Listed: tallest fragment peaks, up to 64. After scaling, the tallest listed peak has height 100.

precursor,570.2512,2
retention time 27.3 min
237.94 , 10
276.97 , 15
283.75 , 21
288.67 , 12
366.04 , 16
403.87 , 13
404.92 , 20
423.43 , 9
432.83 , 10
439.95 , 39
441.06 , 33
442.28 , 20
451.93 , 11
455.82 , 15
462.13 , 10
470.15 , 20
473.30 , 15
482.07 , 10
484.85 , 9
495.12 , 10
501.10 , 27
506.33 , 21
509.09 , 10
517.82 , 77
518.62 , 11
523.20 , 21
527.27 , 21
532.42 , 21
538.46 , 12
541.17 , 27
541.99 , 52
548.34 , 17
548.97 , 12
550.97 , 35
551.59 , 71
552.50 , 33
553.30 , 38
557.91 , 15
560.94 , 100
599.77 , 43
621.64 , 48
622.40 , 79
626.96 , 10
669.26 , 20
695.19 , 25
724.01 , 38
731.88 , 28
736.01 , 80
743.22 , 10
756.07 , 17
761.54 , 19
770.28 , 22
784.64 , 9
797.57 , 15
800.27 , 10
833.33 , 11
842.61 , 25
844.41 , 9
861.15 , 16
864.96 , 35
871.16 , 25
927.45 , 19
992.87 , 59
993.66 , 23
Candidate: M[Oxidation]MPFVNEQQ
Confidence: 50%
Could also be: MM[Oxidation]PFVNEQQ - 45%
From protein: Ketol-acid reductoisomerase (NADP(+)) (ilvC, A0A2T5IKW6) | Organism: Trichococcus patagoniensis | Measured neutral mass: 1138.488 Da
Peaks accounted for under the best match: 501.10 [y4-NH3] | 523.20 [b4] | 560.94 [precursor-H2O++] | 622.40 [b5] | 736.01 [b6] | 861.15 [y7]

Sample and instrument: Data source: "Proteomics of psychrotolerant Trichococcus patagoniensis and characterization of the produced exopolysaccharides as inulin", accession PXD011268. The sample comes from Trichococcus patagoniensis. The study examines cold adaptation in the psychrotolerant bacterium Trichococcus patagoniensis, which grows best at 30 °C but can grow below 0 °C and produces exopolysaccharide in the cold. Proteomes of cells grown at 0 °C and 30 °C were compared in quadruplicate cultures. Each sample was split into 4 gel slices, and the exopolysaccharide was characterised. The sample: strain: DSM 18806T; material: cells; treatment: growth at 0 °C; extract: French press lysate, in-gel tryptic digest; fraction: gel slice c. Proteins were subjected to digestion with trypsin. Instrument = LTQ Orbitrap; fragmentation = CID. Low-resolution MS/MS; allow 0.5 m/z on fragment masses.